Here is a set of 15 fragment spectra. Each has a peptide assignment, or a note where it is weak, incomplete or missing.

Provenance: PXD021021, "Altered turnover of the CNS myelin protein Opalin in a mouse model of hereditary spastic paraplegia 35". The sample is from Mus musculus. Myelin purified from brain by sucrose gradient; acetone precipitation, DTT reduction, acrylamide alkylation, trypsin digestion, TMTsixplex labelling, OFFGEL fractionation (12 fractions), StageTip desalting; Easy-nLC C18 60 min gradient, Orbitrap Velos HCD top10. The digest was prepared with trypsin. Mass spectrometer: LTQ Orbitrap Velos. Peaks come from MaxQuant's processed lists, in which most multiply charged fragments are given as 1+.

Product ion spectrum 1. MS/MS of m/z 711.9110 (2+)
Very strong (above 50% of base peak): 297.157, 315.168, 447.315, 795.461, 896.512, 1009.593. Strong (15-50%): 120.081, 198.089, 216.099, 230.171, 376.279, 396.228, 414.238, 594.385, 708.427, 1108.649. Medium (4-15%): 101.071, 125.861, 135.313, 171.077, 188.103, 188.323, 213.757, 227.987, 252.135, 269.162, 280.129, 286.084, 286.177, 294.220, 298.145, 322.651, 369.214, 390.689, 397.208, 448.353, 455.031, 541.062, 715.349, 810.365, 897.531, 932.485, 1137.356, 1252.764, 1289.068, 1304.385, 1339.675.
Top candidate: QSVVLTSNFAK[TMT6plex], firm
Taxon: Mus musculus | Neutral mass: 1421.807 Da
Peak annotations:
- a1, 101.071
- immonium F, 120.081
- a2, 188.103
- b2-H2O, 198.089
- b2, 216.099
- intact tag, 230.171
- internal SVV, 286.177
- b3-H2O, 297.157
- b3-NH3, 298.145
- b3, 315.168
- y1, 376.279
- b4-H2O, 396.228
- b4-NH3, 397.208
- b4, 414.238
- y2, 447.315
- y3, 594.385
- y4, 708.427
- y5, 795.461
- y6, 896.512
- y7, 1009.593

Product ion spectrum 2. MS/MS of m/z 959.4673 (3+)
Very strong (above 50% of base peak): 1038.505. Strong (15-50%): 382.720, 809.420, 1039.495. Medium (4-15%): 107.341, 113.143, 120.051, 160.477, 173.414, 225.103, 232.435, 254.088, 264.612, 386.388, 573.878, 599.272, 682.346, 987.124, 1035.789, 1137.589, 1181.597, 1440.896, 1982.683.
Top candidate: HSSSSLPLPEFVDNTQVPTYC[Propionamide]LNTR, tentative
Neutral mass: 2875.380 Da
Peak annotations:
- b2, 225.103
- b6, 599.272
- b8, 809.420
- y8, 1038.505
- y9, 1137.589

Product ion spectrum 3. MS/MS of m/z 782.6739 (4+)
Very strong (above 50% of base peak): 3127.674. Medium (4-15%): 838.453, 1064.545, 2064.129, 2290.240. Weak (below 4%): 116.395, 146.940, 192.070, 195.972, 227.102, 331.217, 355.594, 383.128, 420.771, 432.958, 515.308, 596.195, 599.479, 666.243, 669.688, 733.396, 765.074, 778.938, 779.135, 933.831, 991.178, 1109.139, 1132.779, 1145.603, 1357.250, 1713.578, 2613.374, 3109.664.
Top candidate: [TMT6plex]-TPSPPEPEPAGTAQK[Lactyl]NK[TMT6plex]ETSSSK[TMT6plex], speculative
Neutral mass: 3126.666 Da
Peak annotations:
- b1, 331.217
- b3, 515.308
- b6, 838.453
- b8, 1064.545
- y17++, 1145.603
- y15, 2064.129
- y17, 2290.240
- y20, 2613.374
- precursor, 3127.674

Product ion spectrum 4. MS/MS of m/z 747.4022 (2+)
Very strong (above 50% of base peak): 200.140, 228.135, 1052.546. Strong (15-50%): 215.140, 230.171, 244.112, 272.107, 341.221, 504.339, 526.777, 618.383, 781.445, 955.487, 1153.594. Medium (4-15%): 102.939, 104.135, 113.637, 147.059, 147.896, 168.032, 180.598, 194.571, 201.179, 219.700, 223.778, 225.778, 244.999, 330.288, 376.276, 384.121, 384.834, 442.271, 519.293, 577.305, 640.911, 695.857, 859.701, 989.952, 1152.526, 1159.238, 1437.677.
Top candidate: NLLTPC[Propionamide]YNQK[TMT6plex], firm
Taxon: Mus musculus | Neutral mass: 1492.790 Da
Peak annotations:
- a2, 200.140
- internal LT, 215.140
- b2, 228.135
- intact tag, 230.171
- internal PC[Propionamide]-CO, 244.112
- internal PC[Propionamide], 272.107
- b3, 341.221
- y1, 376.276
- b4, 442.271
- y2, 504.339
- y6++, 526.777
- y7++, 577.305
- y3, 618.383
- y4, 781.445
- y5, 955.487
- y6, 1052.546
- y7, 1153.594

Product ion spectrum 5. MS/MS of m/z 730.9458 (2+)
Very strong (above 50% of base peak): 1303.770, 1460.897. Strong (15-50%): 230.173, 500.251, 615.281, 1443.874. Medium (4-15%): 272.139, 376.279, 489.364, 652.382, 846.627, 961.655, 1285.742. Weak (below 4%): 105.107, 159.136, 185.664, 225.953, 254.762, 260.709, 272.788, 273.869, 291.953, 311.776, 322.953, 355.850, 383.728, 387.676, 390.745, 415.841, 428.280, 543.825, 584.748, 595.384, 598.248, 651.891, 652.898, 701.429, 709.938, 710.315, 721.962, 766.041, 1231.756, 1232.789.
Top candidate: RDLDDLK[TMT6plex]K[TMT6plex], firm
Taxon: Mus musculus | Neutral mass: 1459.877 Da
Peak annotations:
- intact tag, 230.173
- b2, 272.139
- y1, 376.279
- b4, 500.251
- y6++, 595.384
- b5-NH3, 598.248
- b5, 615.281
- y7++, 652.898
- y3, 846.627
- y4, 961.655
- precursor, 1460.897

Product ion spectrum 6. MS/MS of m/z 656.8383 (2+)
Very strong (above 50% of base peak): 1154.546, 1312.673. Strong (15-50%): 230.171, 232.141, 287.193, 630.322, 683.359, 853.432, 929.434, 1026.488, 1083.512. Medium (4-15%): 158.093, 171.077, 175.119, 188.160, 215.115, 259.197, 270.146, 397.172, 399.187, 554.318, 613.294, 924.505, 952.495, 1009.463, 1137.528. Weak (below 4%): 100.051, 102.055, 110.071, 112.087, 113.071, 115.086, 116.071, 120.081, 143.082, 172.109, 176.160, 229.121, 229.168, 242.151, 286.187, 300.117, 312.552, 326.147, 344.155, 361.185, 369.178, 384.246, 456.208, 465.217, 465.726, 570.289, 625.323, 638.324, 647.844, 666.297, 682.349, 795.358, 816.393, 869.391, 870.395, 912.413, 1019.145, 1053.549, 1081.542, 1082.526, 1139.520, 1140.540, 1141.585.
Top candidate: [TMT6plex]-GPP[Oxidation]GEP[Oxidation]GVEGR, fair
Neutral mass: 1311.662 Da
Peak annotations:
- immonium E, 102.055
- immonium R-NH3, 112.087
- internal P[Oxidation]G-CO, 143.082
- y1-NH3, 158.093
- internal P[Oxidation]G, 171.077
- y1, 175.119
- y2-NH3, 215.115
- internal VE, 229.121
- intact tag, 230.171
- y2, 232.141
- a1, 259.197
- internal P[Oxidation]GV, 270.146
- b1, 287.193
- y3-NH3, 344.155
- y3, 361.185
- b2, 384.246
- internal PP[Oxidation]GE, 397.172
- internal EP[Oxidation]GV, 399.187
- internal P[Oxidation]GVEG, 456.208
- y9++, 465.217
- b4, 554.318
- y6-NH3, 613.294
- y6, 630.322
- b5, 683.359
- y8, 816.393
- b7, 853.432
- y9-NH3, 912.413
- a8, 924.505
- y9, 929.434
- b8, 952.495
- y10-NH3, 1009.463
- y10, 1026.488
- a9, 1053.549
- b9, 1081.542
- precursor, 1312.673

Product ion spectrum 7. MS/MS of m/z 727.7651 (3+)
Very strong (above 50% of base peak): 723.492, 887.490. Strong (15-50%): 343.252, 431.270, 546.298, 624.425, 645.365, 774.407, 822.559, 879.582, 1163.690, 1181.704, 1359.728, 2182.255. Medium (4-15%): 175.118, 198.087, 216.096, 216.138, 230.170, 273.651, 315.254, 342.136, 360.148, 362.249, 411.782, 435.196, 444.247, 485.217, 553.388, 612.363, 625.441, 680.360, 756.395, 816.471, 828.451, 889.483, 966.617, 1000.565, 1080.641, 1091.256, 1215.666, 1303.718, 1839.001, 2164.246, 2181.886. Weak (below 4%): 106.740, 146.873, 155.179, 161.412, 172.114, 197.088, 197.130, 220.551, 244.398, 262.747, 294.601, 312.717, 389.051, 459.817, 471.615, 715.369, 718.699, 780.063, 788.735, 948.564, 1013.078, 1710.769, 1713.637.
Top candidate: [TMT6plex]-LPLAVVGSNTIIEVNGK[Lactyl]R, fair
Neutral mass: 2180.273 Da
Peak annotations:
- y1, 175.118
- internal NT-H2O, 198.087
- internal NT, 216.096
- intact tag, 230.170
- y4++, 273.651
- a1, 315.254
- b1, 343.252
- internal GSNT, 360.148
- y7++, 444.247
- y4, 546.298
- b3, 553.388
- b4, 624.425
- y5, 645.365
- y12++, 680.360
- b5, 723.492
- y6-H2O, 756.395
- y6, 774.407
- b6, 822.559
- b7, 879.582
- y7, 887.490
- b8, 966.617
- y8, 1000.565
- b10-H2O, 1163.690
- b10, 1181.704
- y10, 1215.666
- y12, 1359.728

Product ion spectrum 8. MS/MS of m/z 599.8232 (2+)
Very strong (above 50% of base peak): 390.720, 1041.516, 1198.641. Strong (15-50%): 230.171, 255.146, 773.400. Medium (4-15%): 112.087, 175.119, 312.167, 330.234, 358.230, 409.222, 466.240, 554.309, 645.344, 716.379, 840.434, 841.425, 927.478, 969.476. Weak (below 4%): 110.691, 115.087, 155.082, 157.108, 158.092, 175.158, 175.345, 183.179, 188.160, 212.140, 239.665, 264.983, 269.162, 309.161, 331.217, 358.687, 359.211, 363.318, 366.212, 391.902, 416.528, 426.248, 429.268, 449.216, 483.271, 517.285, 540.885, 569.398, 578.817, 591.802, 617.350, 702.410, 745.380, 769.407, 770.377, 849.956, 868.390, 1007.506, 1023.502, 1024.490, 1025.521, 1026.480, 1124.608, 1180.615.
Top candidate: [TMT6plex]-QASQ[Deamidated]AGPGPR, fair
Neutral mass: 1197.632 Da
Peak annotations:
- immonium R-NH3, 112.087
- y1-H2O, 157.108
- y1-NH3, 158.092
- y1, 175.119
- intact tag, 230.171
- y2-NH3, 255.146
- y3-NH3, 312.167
- a1, 330.234
- b1, 358.230
- y4-NH3, 409.222
- y4, 426.248
- b2, 429.268
- y5-NH3, 466.240
- y5, 483.271
- y6, 554.309
- a4, 617.350
- b4, 645.344
- b5, 716.379
- y8, 770.377
- b6, 773.400
- y9, 841.425
- b8, 927.478
- b9-NH3, 1007.506
- precursor, 1198.641

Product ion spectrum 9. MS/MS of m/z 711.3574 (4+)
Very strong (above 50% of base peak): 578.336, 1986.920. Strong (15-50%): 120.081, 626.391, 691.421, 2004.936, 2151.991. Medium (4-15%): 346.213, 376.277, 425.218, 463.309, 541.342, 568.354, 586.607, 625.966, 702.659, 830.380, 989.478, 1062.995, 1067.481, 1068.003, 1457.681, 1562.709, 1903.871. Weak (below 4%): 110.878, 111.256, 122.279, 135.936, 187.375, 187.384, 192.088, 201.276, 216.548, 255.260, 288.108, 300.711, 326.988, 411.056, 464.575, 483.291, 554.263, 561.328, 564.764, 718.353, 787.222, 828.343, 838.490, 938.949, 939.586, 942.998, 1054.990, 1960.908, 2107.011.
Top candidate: [TMT6plex]-FSEHFSIHC[Propionamide]C[Propionamide]PPFTFLN[Deamidated]SK[TMT6plex], good
Taxon: Mus musculus | Neutral mass: 2841.400 Da
Peak annotations:
- immonium F, 120.081
- y4++, 346.213
- y1, 376.277
- y2, 463.309
- y3, 578.336
- y4, 691.421
- b11++, 830.380
- y5, 838.490
- b10, 1562.709
- b13, 1903.871
- b14-H2O, 1986.920
- b14, 2004.936
- b15, 2151.991

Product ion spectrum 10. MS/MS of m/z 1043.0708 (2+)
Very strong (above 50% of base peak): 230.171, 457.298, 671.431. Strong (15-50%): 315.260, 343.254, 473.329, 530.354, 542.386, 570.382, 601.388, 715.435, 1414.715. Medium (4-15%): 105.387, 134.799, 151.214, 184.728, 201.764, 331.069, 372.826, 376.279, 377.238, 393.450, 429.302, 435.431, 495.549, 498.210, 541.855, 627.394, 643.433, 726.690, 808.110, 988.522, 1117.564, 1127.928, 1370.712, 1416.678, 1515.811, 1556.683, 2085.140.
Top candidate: [TMT6plex]-LNITPNSGATGN[Deamidated]NAGPK[TMT6plex], good
Taxon: Mus musculus | Neutral mass: 2084.127 Da
Peak annotations:
- intact tag, 230.171
- a1, 315.260
- b1, 343.254
- y1, 376.279
- a2, 429.302
- b2, 457.298
- y2, 473.329
- y3, 530.354
- a3, 542.386
- b3, 570.382
- y4, 601.388
- a4, 643.433
- b4, 671.431
- y5, 715.435
- y8, 988.522
- b12, 1370.712
- y13, 1414.715
- precursor, 2085.140

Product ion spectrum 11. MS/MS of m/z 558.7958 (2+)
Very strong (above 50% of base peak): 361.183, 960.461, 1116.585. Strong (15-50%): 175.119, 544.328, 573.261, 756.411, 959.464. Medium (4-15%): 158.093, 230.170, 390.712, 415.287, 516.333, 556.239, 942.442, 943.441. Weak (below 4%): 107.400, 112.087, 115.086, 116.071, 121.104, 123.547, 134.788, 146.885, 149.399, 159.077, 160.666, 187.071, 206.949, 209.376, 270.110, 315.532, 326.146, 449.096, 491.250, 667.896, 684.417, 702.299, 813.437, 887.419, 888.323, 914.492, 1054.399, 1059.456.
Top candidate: GK[TMT6plex]EPDGER, good
Taxon: Mus musculus | Neutral mass: 1115.577 Da
Peak annotations:
- immonium R-NH3, 112.087
- y1-NH3, 158.093
- internal GE-CO, 159.077
- y1, 175.119
- internal GE, 187.071
- intact tag, 230.170
- internal PDG, 270.110
- y3, 361.183
- b2, 415.287
- a3, 516.333
- b3, 544.328
- y5-NH3, 556.239
- y5, 573.261
- y6, 702.299
- b5, 756.411
- b6, 813.437
- precursor, 1116.585

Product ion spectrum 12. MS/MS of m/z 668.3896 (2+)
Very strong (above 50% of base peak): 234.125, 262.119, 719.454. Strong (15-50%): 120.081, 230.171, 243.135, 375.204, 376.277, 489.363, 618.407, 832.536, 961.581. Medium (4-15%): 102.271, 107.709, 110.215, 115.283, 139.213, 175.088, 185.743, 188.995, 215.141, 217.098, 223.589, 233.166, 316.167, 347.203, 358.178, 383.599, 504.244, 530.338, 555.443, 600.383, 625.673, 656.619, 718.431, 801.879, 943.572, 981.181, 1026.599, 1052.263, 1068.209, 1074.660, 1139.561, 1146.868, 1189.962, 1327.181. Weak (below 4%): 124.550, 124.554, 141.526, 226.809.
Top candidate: NFLELTELK[TMT6plex], firm
Taxon: Mus musculus | Neutral mass: 1334.765 Da
Peak annotations:
- immonium F, 120.081
- internal LT, 215.141
- intact tag, 230.171
- a2, 234.125
- internal LE, 243.135
- b2, 262.119
- b3-NH3, 358.178
- b3, 375.204
- y1, 376.277
- y2, 489.363
- b4, 504.244
- y3, 618.407
- y4, 719.454
- y5, 832.536
- y6-H2O, 943.572
- y6, 961.581
- y7, 1074.660

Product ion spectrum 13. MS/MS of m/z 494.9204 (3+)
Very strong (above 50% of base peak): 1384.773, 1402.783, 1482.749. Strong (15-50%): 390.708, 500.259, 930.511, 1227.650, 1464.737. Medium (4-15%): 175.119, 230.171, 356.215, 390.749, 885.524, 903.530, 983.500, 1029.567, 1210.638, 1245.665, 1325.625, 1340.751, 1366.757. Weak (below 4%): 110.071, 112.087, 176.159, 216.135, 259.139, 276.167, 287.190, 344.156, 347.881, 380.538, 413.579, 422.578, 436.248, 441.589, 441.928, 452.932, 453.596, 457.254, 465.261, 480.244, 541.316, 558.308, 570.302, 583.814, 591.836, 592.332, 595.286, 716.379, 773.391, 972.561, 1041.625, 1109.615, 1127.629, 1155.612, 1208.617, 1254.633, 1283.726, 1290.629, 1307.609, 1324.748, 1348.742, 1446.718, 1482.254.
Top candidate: [TMT6plex]-GS[Phospho]GK[TMT6plex]DSHTR, good
Taxon: Mus musculus | Neutral mass: 1481.739 Da
Peak annotations:
- immonium H, 110.071
- immonium R-NH3, 112.087
- y1, 175.119
- intact tag, 230.171
- y2-NH3, 259.139
- y2, 276.167
- b1, 287.190
- b2-H3PO4, 356.215
- y4, 500.259
- b5-H3PO4, 885.524
- b5, 983.500
- y7, 1029.567
- b7-H3PO4, 1109.615
- b8-H2O, 1290.629
- precursor, 1482.749

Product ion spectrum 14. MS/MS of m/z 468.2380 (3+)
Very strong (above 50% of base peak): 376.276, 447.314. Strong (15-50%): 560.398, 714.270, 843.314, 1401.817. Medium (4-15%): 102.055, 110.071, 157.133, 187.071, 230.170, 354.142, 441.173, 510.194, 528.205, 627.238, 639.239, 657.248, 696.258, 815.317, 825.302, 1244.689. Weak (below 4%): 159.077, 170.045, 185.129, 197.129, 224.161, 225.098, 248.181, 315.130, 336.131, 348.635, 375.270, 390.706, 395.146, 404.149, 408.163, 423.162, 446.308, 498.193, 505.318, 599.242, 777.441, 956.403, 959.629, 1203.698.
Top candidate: SEHSSEGELAK[TMT6plex], firm
Taxon: Mus musculus | Neutral mass: 1401.692 Da
Peak annotations:
- immonium E, 102.055
- immonium H, 110.071
- internal LA-CO, 157.133
- internal EG-CO, 159.077
- internal LA, 185.129
- internal EG, 187.071
- y2++, 224.161
- internal HS, 225.098
- intact tag, 230.170
- b3-H2O, 336.131
- b7-H2O++, 348.635
- b3, 354.142
- y1, 376.276
- b4-H2O, 423.162
- b4, 441.173
- y2, 447.314
- b5-H2O, 510.194
- b5, 528.205
- y3, 560.398
- b6-H2O, 639.239
- b6, 657.248
- b7-H2O, 696.258
- b7, 714.270
- a8, 815.317
- b8-H2O, 825.302
- b8, 843.314
- b9, 956.403

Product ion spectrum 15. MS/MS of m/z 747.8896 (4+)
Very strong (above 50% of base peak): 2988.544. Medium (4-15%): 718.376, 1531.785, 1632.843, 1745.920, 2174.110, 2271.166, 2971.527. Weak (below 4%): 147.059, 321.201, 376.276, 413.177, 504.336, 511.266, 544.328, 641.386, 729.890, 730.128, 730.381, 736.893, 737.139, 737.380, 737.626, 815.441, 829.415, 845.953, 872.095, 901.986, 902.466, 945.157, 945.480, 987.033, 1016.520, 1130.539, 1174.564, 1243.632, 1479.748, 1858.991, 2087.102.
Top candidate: [TMT6plex]-NSLC[Propionamide]PSGGNILTPLLQQDC[Propionamide]HQK[TMT6plex] + a sodium ion in place of a proton (+21.982 Da) (site open), good
Taxon: Mus musculus | Neutral mass: 2987.529 Da
Peak annotations:
- y3++, 321.201
- y1, 376.276
- internal PSGGN, 413.177
- y2, 504.336
- y10+++, 511.266
- b3, 544.328
- y3, 641.386
- b4, 718.376
- b5, 815.441
- b6, 902.466
- y14++, 987.033
- b8, 1016.520
- b9, 1130.539
- b10, 1243.632
- y10, 1531.785
- y11, 1632.843
- y12, 1745.920
- y13, 1858.991
- y16, 2087.102
- b18, 2174.110
- y18, 2271.166
- precursor, 2988.544